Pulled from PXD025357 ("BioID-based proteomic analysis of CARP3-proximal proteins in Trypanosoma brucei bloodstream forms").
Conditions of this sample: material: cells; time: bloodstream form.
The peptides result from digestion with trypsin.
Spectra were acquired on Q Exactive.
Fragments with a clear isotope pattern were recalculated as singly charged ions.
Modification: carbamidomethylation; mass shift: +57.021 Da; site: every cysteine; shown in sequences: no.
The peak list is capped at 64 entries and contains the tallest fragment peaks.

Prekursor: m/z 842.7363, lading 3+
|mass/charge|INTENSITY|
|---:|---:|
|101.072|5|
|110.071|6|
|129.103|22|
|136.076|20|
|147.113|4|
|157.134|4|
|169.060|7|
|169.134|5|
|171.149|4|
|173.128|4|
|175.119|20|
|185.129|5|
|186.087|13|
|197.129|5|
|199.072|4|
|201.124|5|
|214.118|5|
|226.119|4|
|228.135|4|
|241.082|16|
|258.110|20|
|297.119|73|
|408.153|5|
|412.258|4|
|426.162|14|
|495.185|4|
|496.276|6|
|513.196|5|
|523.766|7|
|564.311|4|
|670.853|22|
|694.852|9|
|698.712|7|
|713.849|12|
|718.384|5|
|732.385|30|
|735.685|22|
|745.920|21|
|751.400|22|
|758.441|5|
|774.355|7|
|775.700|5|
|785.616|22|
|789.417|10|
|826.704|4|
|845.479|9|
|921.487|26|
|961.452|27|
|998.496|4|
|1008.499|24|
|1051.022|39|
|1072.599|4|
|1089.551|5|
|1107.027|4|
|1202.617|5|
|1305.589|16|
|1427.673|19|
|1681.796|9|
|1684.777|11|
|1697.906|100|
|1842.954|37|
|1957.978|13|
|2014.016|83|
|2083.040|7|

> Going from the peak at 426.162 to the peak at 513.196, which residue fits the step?
Between the peaks lies a gap of 87.034, matching serine (S), for which the residue mass is 87.032.

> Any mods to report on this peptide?
Yes, report cyclisation to pyroglutamate on the N-terminus.

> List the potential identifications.
(pyro)-QGQESGDGSPVLADLKGDEEVKER
Confidence: 0.99
Other candidates: n/a

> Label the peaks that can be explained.
1697.906  y15+
2014.016  y19+
297.119  b3+
1051.022  y20++
961.452  y8+
921.487  y17++
751.400  y13++
258.110  int. QE
175.119  y1+
426.162  b4+
186.087  int. GQ
789.417  y6+
694.852  y12++
169.060  b2+
2083.040  y20-H2O+
496.276  int. PVLAD
1089.551  y9+
408.153  b4-H2O+
513.196  b5+
1202.617  y10+
185.129  int. LA
197.129  int. PV
101.072  imm. Q
169.134  int. PV-CO
1107.027  y21-NH3++
157.134  int. LA-CO
495.185  b5-H2O+
998.496  y19-H2O++

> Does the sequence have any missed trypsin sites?
The enzyme failed to cut after K16 and K22, giving a count of 2.

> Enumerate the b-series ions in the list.
b2, b3, b4 and b5.

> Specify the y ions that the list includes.
y1, y6, y8, y9, y10, y12, y13, y15, y17, y19 and y20.

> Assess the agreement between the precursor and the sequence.
The calculated m/z equals 842.7367; accordingly, the error equals -0.4 ppm.